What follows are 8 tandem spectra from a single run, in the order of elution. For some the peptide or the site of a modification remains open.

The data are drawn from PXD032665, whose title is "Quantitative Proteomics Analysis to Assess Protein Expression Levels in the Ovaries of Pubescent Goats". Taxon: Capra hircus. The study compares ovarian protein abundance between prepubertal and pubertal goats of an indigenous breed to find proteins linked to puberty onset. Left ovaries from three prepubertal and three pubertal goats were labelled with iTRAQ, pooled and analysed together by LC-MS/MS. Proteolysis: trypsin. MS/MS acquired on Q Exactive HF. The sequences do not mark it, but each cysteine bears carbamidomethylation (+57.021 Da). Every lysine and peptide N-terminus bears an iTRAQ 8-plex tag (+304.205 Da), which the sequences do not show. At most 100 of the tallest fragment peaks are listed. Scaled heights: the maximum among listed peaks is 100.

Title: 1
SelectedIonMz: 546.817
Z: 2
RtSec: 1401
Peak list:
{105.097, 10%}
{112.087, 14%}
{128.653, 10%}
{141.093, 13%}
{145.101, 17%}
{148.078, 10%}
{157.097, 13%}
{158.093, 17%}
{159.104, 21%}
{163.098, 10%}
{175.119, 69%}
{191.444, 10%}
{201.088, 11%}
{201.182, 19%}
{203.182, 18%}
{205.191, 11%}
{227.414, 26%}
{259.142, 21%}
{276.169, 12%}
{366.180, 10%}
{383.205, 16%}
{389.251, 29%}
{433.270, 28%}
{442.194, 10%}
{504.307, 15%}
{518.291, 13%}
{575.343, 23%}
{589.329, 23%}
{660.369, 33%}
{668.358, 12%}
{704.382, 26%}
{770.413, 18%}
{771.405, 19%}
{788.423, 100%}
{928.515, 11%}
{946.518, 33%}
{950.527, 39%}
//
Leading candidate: QAAELTR (confidence 99%)
Theoretical neutral mass: 1091.6242 Da
Bonds covered: 6 of 6
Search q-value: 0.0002
Stretches of unproven order: none
Peak identities: 175.119 is y1+ +R, 276.169 is y2+ +T, 389.251 is y3+ +L, 518.291 is y4+ +E, 589.329 is y5+ +A, 660.369 is y6+ +A, 433.270 is b1+ +Q, 504.307 is b2+ +A, 575.343 is b3+ +A, 704.382 is b4+ +E, 158.093 is y1-NH3+, 259.142 is y2-NH3+, 112.087 is Imm-R-NH3

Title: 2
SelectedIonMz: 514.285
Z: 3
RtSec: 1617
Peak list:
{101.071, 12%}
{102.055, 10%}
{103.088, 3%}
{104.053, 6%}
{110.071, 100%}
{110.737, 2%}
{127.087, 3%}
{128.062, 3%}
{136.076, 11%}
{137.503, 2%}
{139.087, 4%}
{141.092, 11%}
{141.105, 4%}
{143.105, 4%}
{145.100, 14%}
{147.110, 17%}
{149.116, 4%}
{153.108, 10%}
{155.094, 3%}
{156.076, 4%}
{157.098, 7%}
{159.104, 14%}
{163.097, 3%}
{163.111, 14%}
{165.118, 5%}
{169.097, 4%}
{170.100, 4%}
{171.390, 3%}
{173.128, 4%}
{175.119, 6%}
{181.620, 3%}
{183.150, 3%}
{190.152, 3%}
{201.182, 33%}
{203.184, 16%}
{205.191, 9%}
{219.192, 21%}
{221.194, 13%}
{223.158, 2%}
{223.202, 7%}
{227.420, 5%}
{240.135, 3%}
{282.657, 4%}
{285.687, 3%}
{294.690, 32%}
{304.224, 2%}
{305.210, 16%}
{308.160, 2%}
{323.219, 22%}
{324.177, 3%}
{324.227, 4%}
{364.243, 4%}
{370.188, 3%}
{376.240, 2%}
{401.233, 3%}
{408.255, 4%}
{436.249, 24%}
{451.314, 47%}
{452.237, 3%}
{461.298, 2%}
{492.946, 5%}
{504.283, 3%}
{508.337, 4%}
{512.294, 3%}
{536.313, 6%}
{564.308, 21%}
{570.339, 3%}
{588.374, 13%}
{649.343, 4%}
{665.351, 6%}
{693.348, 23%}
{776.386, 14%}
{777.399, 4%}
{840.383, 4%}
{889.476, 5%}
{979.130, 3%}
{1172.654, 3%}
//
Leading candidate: MQEM[+15.9949]LHK (confidence 99%)
Theoretical neutral mass: 1539.8363 Da
Bonds covered: 6 of 6
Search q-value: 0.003
Stretches of unproven order: none
Peak identities: 451.314 is y1+ +K, 588.374 is y2+ +H, 294.690 is y2++, 436.249 is b1+ +M, 564.308 is b2+ +Q, 693.348 is b3+ +E, 840.383 is b4+ +M[+15.9949], 776.386 is b4-CH4SO+, 408.255 is a1+, 536.313 is a2+, 665.351 is a3+, 492.946 is p-CH4SO+++, 101.071 is Imm-Q, 102.055 is Imm-E, 104.053 is Imm-M, 110.071 is Imm-H, 305.210 is intact tag

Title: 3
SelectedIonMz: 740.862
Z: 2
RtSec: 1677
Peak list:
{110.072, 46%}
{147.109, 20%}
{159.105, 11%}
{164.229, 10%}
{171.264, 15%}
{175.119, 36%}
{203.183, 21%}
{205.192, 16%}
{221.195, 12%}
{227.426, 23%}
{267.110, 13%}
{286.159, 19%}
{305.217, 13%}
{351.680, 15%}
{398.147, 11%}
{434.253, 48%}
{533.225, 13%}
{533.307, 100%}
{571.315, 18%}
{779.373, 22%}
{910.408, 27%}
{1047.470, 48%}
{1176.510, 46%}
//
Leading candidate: EHMMDGVTTR (confidence 99%)
Theoretical neutral mass: 1479.7117 Da
Bonds covered: 5 of 9
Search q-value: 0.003
Stretches of unproven order: M4-D5, G6-T9
Peak identities: 175.119 is y1+ +R, 533.307 is y5+, 779.373 is y7+ +MD, 910.408 is y8+ +M, 1047.470 is y9+ +H, 434.253 is b1+ +E, 571.315 is b2+ +H, 110.072 is Imm-H

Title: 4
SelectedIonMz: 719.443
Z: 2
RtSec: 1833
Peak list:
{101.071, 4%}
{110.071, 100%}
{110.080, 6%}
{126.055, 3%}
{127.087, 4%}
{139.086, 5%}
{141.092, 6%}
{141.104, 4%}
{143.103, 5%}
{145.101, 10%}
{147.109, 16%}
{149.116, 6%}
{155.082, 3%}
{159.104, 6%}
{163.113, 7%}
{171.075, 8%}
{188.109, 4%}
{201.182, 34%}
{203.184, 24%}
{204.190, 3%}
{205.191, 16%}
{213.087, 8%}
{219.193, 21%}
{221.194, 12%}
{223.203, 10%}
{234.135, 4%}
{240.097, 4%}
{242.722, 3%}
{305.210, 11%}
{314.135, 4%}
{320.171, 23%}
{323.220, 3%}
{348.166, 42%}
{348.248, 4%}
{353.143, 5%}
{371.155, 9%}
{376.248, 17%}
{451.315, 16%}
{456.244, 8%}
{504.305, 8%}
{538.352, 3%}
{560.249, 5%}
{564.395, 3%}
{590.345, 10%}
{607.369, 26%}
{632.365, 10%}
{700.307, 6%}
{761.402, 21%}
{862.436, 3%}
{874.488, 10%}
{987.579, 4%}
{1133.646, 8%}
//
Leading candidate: AQQELIK (confidence 50%) / AQQEILK (confidence 50%)
Peak identities (first sequence): 451.315 is y1+ +K, 564.395 is y2+ +I, 376.248 is b1+ +A, 504.305 is b2+ +Q, 632.365 is b3+ +Q, 761.402 is b4+ +E, 874.488 is b5+ +L, 987.579 is b6+ +I, 348.248 is a1+, 101.071 is Imm-Q, 305.210 is intact tag

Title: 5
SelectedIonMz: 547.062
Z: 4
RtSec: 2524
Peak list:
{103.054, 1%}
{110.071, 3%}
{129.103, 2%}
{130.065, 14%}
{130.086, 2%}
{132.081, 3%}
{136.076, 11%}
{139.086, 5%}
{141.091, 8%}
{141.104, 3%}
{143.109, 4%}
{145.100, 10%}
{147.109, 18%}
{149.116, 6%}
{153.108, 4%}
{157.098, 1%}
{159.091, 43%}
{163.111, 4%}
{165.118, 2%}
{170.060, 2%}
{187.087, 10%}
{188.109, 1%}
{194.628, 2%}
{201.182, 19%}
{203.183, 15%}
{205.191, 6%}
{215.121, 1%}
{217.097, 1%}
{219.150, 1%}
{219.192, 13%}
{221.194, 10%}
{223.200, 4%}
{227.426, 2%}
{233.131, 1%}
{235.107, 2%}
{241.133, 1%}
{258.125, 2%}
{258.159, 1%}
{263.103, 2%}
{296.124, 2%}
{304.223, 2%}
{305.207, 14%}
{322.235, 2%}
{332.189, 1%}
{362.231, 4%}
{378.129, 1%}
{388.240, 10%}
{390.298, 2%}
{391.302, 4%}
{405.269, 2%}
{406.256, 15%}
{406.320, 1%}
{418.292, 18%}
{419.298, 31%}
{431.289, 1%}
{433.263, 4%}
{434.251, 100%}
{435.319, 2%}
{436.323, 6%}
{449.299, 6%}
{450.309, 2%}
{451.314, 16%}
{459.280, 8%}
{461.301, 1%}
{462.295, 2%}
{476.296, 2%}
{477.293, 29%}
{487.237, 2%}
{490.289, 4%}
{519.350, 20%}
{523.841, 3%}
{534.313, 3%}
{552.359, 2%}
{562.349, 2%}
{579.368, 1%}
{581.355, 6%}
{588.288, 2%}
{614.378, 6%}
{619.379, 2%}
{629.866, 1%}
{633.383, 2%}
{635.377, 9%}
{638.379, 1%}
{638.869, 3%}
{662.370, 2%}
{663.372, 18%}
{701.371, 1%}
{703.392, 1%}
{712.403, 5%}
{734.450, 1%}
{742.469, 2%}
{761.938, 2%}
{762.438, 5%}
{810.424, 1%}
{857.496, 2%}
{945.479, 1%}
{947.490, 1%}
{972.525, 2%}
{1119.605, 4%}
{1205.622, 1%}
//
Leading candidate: TAWVFDDKYK (confidence 99%)
Theoretical neutral mass: 2184.2347 Da
Bonds covered: 9 of 9
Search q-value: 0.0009
Stretches of unproven order: none
Peak identities: 451.314 is y1+ +K, 614.378 is y2+ +Y, 523.841 is y3++ +K, 581.355 is y4++ +D, 638.869 is y5++ +D, 712.403 is y6++ +F, 761.938 is y7++ +V, 406.256 is b1+ +T, 477.293 is b2+ +A, 663.372 is b3+ +W, 762.438 is b4+ +V, 629.866 is y5-H2O++, 703.392 is y6-H2O++, 459.280 is b2-H2O+, 449.299 is a2+, 635.377 is a3+, 734.450 is a4+, 378.129 is int(FDD), 810.424 is int(FDDK), 136.076 is Imm-Y, 159.091 is Imm-W

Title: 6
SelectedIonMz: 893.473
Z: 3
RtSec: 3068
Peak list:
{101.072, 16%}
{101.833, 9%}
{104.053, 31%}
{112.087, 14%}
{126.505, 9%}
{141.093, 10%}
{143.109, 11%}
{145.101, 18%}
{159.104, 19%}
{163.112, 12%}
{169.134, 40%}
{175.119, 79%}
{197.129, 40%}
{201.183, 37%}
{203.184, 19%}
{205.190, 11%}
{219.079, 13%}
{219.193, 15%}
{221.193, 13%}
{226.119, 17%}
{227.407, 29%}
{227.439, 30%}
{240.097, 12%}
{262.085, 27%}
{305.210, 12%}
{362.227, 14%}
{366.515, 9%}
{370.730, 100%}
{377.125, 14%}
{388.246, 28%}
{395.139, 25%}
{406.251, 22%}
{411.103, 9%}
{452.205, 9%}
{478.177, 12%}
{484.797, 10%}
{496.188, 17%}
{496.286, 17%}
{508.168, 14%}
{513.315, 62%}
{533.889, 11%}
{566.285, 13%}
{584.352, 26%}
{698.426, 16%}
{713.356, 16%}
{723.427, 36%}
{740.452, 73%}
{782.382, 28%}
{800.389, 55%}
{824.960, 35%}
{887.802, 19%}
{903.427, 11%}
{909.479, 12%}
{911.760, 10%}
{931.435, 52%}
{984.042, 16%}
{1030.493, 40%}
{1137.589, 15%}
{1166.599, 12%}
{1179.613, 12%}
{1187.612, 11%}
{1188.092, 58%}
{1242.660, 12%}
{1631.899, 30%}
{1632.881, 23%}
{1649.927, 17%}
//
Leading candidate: TCFSMVPVVQQELDARPQLR (confidence 90%)
Theoretical neutral mass: 2677.3987 Da
Bonds covered: 8 of 19
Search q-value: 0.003
Stretches of unproven order: T1-C2, P7-D14, A15-R16, P17-L19
Peak identities: 175.119 is y1+ +R, 513.315 is y4+ +PQL, 740.452 is y6+ +AR, 370.730 is y6++, 824.960 is y14++, 566.285 is b2+ +TC, 713.356 is b3+ +F, 800.389 is b4+ +S, 931.435 is b5+ +M, 1030.493 is b6+ +V, 496.286 is y4-NH3+, 723.427 is y6-NH3+, 1631.899 is y14-NH3+, 782.382 is b4-H2O+, 1187.612 is b18-NH3++, 887.802 is p-NH3+++, 169.134 is int(VP-CO), 197.129 is int(VP), 219.079 is int(SM), 226.119 is int(PQ), 377.125 is int(CFS-H2O), 395.139 is int(CFS), 101.072 is Imm-Q, 104.053 is Imm-M, 112.087 is Imm-R-NH3, 305.210 is intact tag

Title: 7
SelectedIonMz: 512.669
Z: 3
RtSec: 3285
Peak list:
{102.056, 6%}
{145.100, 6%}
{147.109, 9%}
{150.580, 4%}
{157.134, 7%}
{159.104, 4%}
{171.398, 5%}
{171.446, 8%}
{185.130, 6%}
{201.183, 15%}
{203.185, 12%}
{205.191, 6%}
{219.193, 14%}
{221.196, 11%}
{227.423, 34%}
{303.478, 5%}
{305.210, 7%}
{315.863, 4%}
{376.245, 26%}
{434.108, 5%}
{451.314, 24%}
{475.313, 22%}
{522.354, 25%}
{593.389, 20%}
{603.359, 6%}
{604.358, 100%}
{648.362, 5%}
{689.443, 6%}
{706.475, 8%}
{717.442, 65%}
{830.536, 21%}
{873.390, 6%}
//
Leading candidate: AVELLLAAK (confidence 99%)
Theoretical neutral mass: 1534.9908 Da
Bonds covered: 8 of 8
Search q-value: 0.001
Stretches of unproven order: none
Peak identities: 451.314 is y1+ +K, 522.354 is y2+ +A, 593.389 is y3+ +A, 706.475 is y4+ +L, 376.245 is b1+ +A, 475.313 is b2+ +V, 604.358 is b3+ +E, 717.442 is b4+ +L, 830.536 is b5+ +L, 689.443 is y4-NH3+, 102.056 is Imm-E, 305.210 is intact tag

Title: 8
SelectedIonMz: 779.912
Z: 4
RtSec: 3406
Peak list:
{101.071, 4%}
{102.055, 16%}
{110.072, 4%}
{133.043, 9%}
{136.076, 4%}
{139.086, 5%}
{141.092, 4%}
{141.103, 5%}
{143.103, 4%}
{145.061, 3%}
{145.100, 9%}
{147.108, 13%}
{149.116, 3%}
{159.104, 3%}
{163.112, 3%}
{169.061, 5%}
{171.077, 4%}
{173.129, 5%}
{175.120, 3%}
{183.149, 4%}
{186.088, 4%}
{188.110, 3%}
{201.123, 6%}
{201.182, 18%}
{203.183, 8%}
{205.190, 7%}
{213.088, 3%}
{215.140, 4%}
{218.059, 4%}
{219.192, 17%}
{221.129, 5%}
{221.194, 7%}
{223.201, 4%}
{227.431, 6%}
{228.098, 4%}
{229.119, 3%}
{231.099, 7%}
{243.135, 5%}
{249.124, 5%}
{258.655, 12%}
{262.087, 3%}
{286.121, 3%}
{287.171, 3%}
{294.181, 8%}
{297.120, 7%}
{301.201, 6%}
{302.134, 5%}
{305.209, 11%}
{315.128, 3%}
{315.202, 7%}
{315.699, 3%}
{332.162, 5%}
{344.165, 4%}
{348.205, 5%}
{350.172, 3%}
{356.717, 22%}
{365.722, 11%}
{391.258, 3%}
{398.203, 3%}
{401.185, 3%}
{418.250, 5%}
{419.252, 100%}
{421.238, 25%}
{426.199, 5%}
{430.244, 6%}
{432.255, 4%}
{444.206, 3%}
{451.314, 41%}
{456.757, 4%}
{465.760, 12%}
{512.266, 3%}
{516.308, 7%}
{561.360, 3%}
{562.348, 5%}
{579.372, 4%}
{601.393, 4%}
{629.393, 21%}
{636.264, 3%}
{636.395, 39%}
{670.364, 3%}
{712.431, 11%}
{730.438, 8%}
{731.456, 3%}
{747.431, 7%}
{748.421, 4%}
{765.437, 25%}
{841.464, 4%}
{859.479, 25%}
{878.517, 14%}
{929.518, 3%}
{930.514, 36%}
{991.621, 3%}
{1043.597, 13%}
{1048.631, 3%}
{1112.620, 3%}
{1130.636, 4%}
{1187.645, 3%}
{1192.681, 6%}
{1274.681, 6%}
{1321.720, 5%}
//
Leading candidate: NPLTEALSGCTFTVEGSGLIEGQK (confidence 99%)
Theoretical neutral mass: 3115.6321 Da
Bonds covered: 18 of 23
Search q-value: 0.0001
Stretches of unproven order: C10-V14, G16-S17
Peak identities: 451.314 is y1+ +K, 579.372 is y2+ +Q, 636.395 is y3+ +G, 765.437 is y4+ +E, 878.517 is y5+ +I, 991.621 is y6+ +L, 1048.631 is y7+ +G, 1192.681 is y9+ +GS, 1321.720 is y10+ +E, 419.252 is b1+ +N, 516.308 is b2+ +P, 629.393 is b3+ +L, 730.438 is b4+ +T, 859.479 is b5+ +E, 930.514 is b6+ +A, 1043.597 is b7+ +L, 1130.636 is b8+ +S, 1187.645 is b9+ +G, 561.360 is y2-H2O+, 562.348 is y2-NH3+, 747.431 is y4-H2O+, 748.421 is y4-NH3+, 712.431 is b4-H2O+, 841.464 is b5-H2O+, 1112.620 is b8-H2O+, 391.258 is a1+, 601.393 is a3+, 145.061 is int(SG), 173.129 is int(LS-CO), 186.088 is int(GQ), 201.123 is int(LS), 213.088 is int(TE-H2O), 215.140 is int(LT), 218.059 is int(GC), 221.129 is int(TF-CO), 229.119 is int(VE), 231.099 is int(TE), 243.135 is int(IE), 249.124 is int(TF), 297.120 is int(EGQ-H2O), 302.134 is int(TEA), 315.128 is int(EGQ), 512.266 is int(PLTEA), 101.071 is Imm-Q, 102.055 is Imm-E, 133.043 is Imm-C(cam), 305.209 is intact tag